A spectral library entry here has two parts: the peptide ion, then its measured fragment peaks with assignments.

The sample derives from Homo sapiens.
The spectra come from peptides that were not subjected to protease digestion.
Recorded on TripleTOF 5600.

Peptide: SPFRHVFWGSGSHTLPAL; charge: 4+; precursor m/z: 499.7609
110.072 | 180 imm. H
110.078 | 108
132.102 | 444 y1
132.112 | 182
159.090 | 160 imm. W
225.096 | 114
362.707 | 161
436.229 | 127 b7++
436.243 | 206
477.227 | 127
489.246 | 108
560.610 | 131
566.266 | 187
566.283 | 138 b15+++
566.618 | 403
622.312 | 412 b17+++
622.319 | 591
622.332 | 273
622.644 | 863 b17+++ isotope
625.315 | 273
625.324 | 134 b5
625.334 | 199
640.301 | 122
696.400 | 219
724.374 | 130
724.386 | 130 b6
724.403 | 130
783.387 | 136 b14-H2O++
790.386 | 95
798.441 | 95
808.397 | 144
843.456 | 252
843.475 | 97
866.505 | 98
871.427 | 126
871.437 | 217
871.458 | 218 b7
898.594 | 99
997.519 | 316
1057.561 | 104
1113.554 | 184
1241.584 | 93 b11-NH3
1327.675 | 114
1345.595 | 228
1345.642 | 114 b12
1481.707 | 131
1482.710 | 411 b13
1482.728 | 178
1496.275 | 132
1538.717 | 232
1565.728 | 458 b14-H2O
1565.768 | 339
1583.723 | 387
1583.741 | 282 b14
1583.784 | 282
1651.782 | 187
1678.787 | 188
1678.824 | 377 b15-H2O
1678.838 | 188
1696.854 | 999 b15
1696.871 | 374
1793.905 | 194 b16
1863.888 | 607
1994.996 | 341
Confidence: 0.99

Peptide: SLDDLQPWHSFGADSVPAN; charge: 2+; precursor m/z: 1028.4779
110.073 | 61 imm. H
136.077 | 93
141.108 | 149
169.100 | 229
173.128 | 63 a2
204.098 | 220 y2
245.461 | 59
251.168 | 74
284.128 | 175 y3-NH3
292.131 | 119 internal SFG
301.153 | 999 y3
309.160 | 78
324.154 | 96
327.149 | 95
421.193 | 159
439.216 | 70
441.201 | 84
454.208 | 99
493.213 | 115
497.191 | 86
525.279 | 75
544.265 | 117 b5
564.261 | 59
593.335 | 89
597.280 | 83
601.280 | 59
629.298 | 105
631.279 | 75
637.291 | 75
649.298 | 91
672.273 | 76
684.297 | 90 y13-NH3++
712.350 | 77
769.405 | 133
781.324 | 79
783.347 | 143
785.335 | 119
791.330 | 64
800.436 | 64
853.372 | 81
861.342 | 130
898.385 | 82
955.456 | 67 b8
985.417 | 186
1063.382 | 87
1064.532 | 69
1066.485 | 226
1074.480 | 70
1092.513 | 210 b9
1095.481 | 88
1100.505 | 84
1128.527 | 71
1166.497 | 59
1179.558 | 162 b10
1309.584 | 75 b11-NH3
1326.608 | 169 b11
1383.635 | 100 b12
1403.584 | 77
1454.678 | 194 b13
1493.595 | 79
1624.748 | 61
1920.844 | 66
2038.987 | 68
2186.922 | 70
Confidence: 0.99

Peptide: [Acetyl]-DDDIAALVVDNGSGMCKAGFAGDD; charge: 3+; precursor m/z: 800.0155
158.044 | 194 b1
185.130 | 87 internal IA
203.064 | 153
213.158 | 122 internal LV
231.061 | 633 y2-H2O
249.069 | 124 y2
249.079 | 96
256.166 | 427 internal IAA
267.084 | 104
273.073 | 453 b2
284.198 | 141 internal ALV
306.094 | 145 y3
324.084 | 121
327.240 | 99
342.096 | 128
355.234 | 249 internal AALV
360.105 | 105 a3
370.090 | 125 b3-H2O
377.135 | 226 y4
388.102 | 999 b3
455.177 | 169
455.191 | 94
473.193 | 520
483.167 | 105 b4-H2O
501.182 | 911 b4
572.222 | 739 b5
572.240 | 336
643.239 | 212
643.256 | 677 b6
756.324 | 124
756.341 | 227 b7
780.355 | 218 y8
780.374 | 116
855.414 | 100 b8
855.430 | 118
883.336 | 155
883.350 | 210
883.369 | 311 y9
883.388 | 254
1014.398 | 127 y10
1014.413 | 102
1071.401 | 221
1071.419 | 373 y11
1071.439 | 125
1071.452 | 151
1071.467 | 90
1082.445 | 86
1158.454 | 89 y12
1158.477 | 130
1158.512 | 84
1215.443 | 89
1215.471 | 202 y13
1215.489 | 105
1215.506 | 147
1238.546 | 89
1311.484 | 85 y14-H2O
1329.508 | 139 y14
1329.557 | 113
1426.543 | 101 y15-H2O
1426.585 | 86
1444.520 | 173
1444.548 | 296 y15
1444.578 | 210
1444.594 | 99
Confidence: 0.99

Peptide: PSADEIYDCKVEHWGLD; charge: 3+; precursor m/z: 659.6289
130.063 | 81
136.076 | 98 imm. Y
157.098 | 78 a2
159.094 | 119 imm. W
257.190 | 98
267.111 | 75
316.107 | 82
371.151 | 154 b4
385.138 | 101
403.145 | 120 internal SADE
454.202 | 65
472.202 | 68
482.203 | 66
487.212 | 87
490.214 | 112
494.265 | 90
500.183 | 69
500.205 | 179 b5
510.197 | 92
543.764 | 94 y9++
577.589 | 74
577.601 | 72
585.293 | 73 a6
585.302 | 92
595.274 | 80 b6-H2O
609.292 | 73
613.288 | 73 b6
613.295 | 98
615.275 | 79
627.297 | 74 y5
722.364 | 78
891.369 | 80 b8
896.897 | 101 y15++
896.924 | 81
940.407 | 82 y16++
940.418 | 125
953.498 | 110
1086.488 | 88
1086.509 | 150 y9
1117.470 | 79
1153.543 | 76
1201.518 | 112
1201.536 | 66 y10
1303.601 | 68
1350.623 | 69
1364.579 | 139
1364.597 | 118 y11
1364.622 | 164
1459.689 | 71 y12-H2O
1487.758 | 144
1633.731 | 124
1659.738 | 99
1860.819 | 79
1878.783 | 79
1878.849 | 296
1878.918 | 185
1888.851 | 80
1957.849 | 81
1975.112 | 163
1975.912 | 999
1975.961 | 351
1976.946 | 480
2197.110 | 85
2234.954 | 106
Confidence: 0.99